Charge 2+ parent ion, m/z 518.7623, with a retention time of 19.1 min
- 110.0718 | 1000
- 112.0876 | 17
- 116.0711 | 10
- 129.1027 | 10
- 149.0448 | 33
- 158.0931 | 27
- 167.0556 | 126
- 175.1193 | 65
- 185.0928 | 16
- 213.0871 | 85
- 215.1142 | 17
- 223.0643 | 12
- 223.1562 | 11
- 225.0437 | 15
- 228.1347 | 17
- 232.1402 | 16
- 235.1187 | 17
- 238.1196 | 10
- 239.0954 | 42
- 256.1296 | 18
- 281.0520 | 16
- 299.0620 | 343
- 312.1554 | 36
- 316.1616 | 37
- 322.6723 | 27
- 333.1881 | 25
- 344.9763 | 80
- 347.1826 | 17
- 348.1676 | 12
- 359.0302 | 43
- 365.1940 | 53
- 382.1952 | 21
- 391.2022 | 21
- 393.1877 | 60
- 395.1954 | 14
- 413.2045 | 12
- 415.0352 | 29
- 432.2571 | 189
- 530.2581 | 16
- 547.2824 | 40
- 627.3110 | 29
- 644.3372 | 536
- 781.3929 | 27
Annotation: [(175.1193, "y1 +R"), (232.1402, "y2 +G"), (333.1881, "y3 +T"), (432.2571, "y4 +V"), (547.2824, "y5 +D"), (644.3372, "y6 +P"), (322.6723, "y6^2+"), (781.3929, "y7 +H"), (391.2022, "y7^2+"), (256.1296, "b2 +[+27.9949]-NL"), (393.1877, "b3 +H"), (158.0931, "y1-NH3"), (215.1142, "y2-NH3"), (316.1616, "y3-NH3"), (530.2581, "y5-NH3"), (627.3110, "y6-NH3"), (382.1952, "y7-H2O^2+"), (238.1196, "b2-H2O"), (228.1347, "a2"), (365.1940, "a3"), (185.0928, "internal PD-CO"), (213.0871, "internal PD"), (235.1187, "internal HP"), (312.1554, "internal PDV"), (413.2045, "internal PDVT"), (110.0718, "imm. H"), (112.0876, "imm. R-NH3")]
Assignment: [+27.9949]-NLHPDVTGR - 85%
Modified residues: formylation on the N-terminus | Elemental formula: C43H69N15O15 | Calculated mass: 1035.5098 Da | Matched intensity: 75% | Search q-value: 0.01 | Taxon: Homo sapiens | Precursor neutral mass: 1035.510 Da | Residues whose order the peaks leave open: N1-L2

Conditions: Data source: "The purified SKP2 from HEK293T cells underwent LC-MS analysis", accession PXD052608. Species: Homo sapiens. Recorded for this sample: strain: HEK293T; material: cell lysate immunoprecipitate; treatment: anti-Flag pull-down (Flag-SKP2 bait); time: 48 h post transfection. Peptides were produced with trypsin as the protease. Precursors were fragmented using HCD.